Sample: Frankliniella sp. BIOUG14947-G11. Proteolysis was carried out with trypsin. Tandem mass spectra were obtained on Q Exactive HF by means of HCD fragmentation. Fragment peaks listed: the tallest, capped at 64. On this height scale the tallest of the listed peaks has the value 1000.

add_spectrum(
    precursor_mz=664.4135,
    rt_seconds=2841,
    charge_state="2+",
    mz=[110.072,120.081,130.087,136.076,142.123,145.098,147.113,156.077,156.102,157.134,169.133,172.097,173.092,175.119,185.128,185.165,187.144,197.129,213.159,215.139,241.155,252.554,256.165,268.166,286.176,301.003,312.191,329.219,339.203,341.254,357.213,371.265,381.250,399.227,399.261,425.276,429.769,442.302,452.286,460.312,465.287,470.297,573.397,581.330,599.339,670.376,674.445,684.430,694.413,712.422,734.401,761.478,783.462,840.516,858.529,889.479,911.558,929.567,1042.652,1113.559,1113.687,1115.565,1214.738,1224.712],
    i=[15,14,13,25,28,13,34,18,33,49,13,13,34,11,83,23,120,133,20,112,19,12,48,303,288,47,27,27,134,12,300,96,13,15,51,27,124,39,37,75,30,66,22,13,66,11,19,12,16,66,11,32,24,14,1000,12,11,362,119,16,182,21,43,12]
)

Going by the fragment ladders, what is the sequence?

The precursor m/z of 664.4135 at charge 2+ translates to a neutral mass of 1326.812 Da.

Starting from water plus a proton (19.018), the y series reads from the C-terminus:
y1 147.113: +128.095 = K
y(n) 460.312: +313.199 = a stretch of undetermined residues
y(n) 573.397: +113.085 = L/I
y(n) 674.445: +101.048 = T
y(n) 761.478: +87.033 = S
y(n) 858.529: +97.051 = P
y(n) 929.567: +71.038 = A
y(n) 1042.652: +113.085 = L/I
y(n) 1113.687: +71.035 = A
y(n) 1214.738: +101.051 = T
From the final y ion to the whole peptide (MH+): 113.08 = L/I

Here is the b series, read from the N-terminus and starting from a proton (1.007):
b2 215.139: +214.132 = possibly L/I + T
b3 286.176: +71.037 = A
b4 399.261: +113.085 = L/I
b5 470.297: +71.036 = A

Sequence with mass gaps: LTALAPSTL[gap 313.199]K. Each L may be isoleucine.

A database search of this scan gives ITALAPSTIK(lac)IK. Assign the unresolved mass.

The gap of 313.199 is K(lac)I, calculated 313.200.
The peptide's calculated mass is 1326.812 Da.

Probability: 90%
Fragment matches:
- 147.113: y1
- 460.312: y3
- 573.397: y4
- 674.445: y5
- 761.478: y6
- 858.529: y7
- 429.769: y7²⁺
- 929.567: y8
- 465.287: y8²⁺
- 1042.652: y9
- 1113.687: y10
- 1214.738: y11
- 215.139: b2
- 286.176: b3
- 399.261: b4
- 470.297: b5
- 130.087: y1-NH3
- 442.302: y3-H2O
- 840.516: y7-H2O
- 911.558: y8-H2O
- 197.129: b2-H2O
- 268.166: b3-H2O
- 381.250: b4-H2O
- 452.286: b5-H2O
- 187.144: a2
- 371.265: a4
- 145.098: int TA-CO
- 157.134: int AL-CO
- 173.092: int TA
- 185.128: int AL
- 256.165: int ALA
- 357.213: int TALA
- 399.227: int PSTI
- 599.339: int PSTIK(lac)
- 712.422: int PSTIK(lac)I